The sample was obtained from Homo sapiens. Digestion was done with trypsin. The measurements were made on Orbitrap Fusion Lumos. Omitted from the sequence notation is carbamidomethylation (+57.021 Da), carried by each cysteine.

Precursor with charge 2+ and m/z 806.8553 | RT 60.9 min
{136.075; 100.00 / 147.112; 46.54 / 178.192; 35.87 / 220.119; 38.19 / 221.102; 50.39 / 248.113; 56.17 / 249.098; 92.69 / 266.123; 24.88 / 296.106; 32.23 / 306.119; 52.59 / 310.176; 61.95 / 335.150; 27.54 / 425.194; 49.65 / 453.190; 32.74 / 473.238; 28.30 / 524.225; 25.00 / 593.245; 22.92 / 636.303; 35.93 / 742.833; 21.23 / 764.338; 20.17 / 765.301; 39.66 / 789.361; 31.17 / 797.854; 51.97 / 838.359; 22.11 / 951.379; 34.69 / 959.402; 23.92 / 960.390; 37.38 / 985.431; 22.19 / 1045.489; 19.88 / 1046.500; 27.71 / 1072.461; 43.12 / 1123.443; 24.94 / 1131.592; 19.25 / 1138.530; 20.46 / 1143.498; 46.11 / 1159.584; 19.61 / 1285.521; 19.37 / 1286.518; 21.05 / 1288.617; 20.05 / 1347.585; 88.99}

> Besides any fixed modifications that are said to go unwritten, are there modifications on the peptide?
Nope.

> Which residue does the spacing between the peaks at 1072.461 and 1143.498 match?
The match is alanine (A): gap 71.037, residue mass 71.037.

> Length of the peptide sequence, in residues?
It has 13 residues.

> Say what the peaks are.
147.112 (y1 +K); 310.176 (y2 +Y); 473.238 (y3 +Y); 636.303 (y4 +Y); 838.359 (y6 +SD); 985.431 (y7 +F); 1072.461 (y8 +S); 1143.498 (y9 +A); 1347.585 (y11 +GF); 742.833 (y12^2+ +H); 266.123 (b2 +QH); 248.113 (b2-H2O); 249.098 (b2-NH3); 306.119 (b3-NH3); 453.190 (b4-NH3); 524.225 (b5-NH3); 959.402 (b9-H2O); 960.390 (b9-NH3); 1123.443 (b10-NH3); 1285.521 (b11-H2O); 1286.518 (b11-NH3); 797.854 (p-H2O^2+); 136.075 (imm(Y))

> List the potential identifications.
QHGFASFSDYYYK (prob. 99%)

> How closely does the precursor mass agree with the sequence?
The computed m/z is 806.8570; the error is therefore -2.1 ppm.

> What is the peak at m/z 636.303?
That peak, m/z 636.303, is y4: the last 4 residues (YYYK), charge 1+.

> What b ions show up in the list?
b2.

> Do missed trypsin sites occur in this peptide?
No missed sites.